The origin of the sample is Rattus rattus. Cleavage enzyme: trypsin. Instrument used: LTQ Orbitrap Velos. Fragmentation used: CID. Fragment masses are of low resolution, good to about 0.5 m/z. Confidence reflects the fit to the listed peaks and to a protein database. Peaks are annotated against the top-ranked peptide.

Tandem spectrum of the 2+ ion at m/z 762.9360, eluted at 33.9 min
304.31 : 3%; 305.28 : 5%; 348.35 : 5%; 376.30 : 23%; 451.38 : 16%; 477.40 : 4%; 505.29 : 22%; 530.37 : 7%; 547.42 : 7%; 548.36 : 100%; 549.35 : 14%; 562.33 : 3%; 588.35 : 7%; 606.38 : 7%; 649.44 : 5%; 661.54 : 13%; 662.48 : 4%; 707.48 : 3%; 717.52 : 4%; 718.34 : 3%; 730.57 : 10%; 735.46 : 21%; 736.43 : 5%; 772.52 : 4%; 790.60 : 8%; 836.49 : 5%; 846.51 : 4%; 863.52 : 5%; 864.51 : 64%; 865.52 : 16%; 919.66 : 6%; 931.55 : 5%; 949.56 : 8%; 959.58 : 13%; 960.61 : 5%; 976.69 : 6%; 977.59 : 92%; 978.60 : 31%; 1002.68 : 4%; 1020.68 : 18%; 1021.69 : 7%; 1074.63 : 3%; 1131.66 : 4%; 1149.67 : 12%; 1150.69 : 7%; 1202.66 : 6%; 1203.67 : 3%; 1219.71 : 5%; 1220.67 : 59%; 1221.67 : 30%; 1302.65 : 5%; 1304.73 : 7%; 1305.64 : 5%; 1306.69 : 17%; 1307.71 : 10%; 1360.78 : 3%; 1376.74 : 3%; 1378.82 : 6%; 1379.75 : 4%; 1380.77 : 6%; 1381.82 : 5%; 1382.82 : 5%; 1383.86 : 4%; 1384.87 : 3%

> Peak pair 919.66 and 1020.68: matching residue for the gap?
Here the gap is 101.02, a match for threonine (T) with its residue mass of 101.05.

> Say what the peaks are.
451.38 [y1 +K[iTRAQ8plex]], 548.36 [y2 +P], 661.54 [y3 +I], 790.60 [y4 +E], 919.66 [y5 +E], 1020.68 [y6 +T], 1149.67 [y7 +E], 376.30 [b1 +[iTRAQ8plex]-A], 505.29 [b2 +E], 606.38 [b3 +T], 735.46 [b4 +E], 864.51 [b5 +E], 977.59 [b6 +I], 1074.63 [b7 +P], 530.37 [y2-H2O], 772.52 [y4-H2O], 1002.68 [y6-H2O], 1131.66 [y7-H2O], 588.35 [b3-H2O], 717.52 [b4-H2O], 846.51 [b5-H2O], 959.58 [b6-H2O], 348.35 [a1], 477.40 [a2], 707.48 [a4], 836.49 [a5], 949.56 [a6], 549.35 [y2+i], 662.48 [y3+i], 736.43 [b4+i], 865.52 [b5+i], 960.61 [b6-H2O+i], 978.60 [b6+i], 1021.69 [y6+i], 1150.69 [y7+i]

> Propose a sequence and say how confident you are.
[iTRAQ8plex]-AETEEIPK[iTRAQ8plex]
ID confidence: 0.99

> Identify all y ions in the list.
y1, y2, y3, y4, y5, y6 and y7.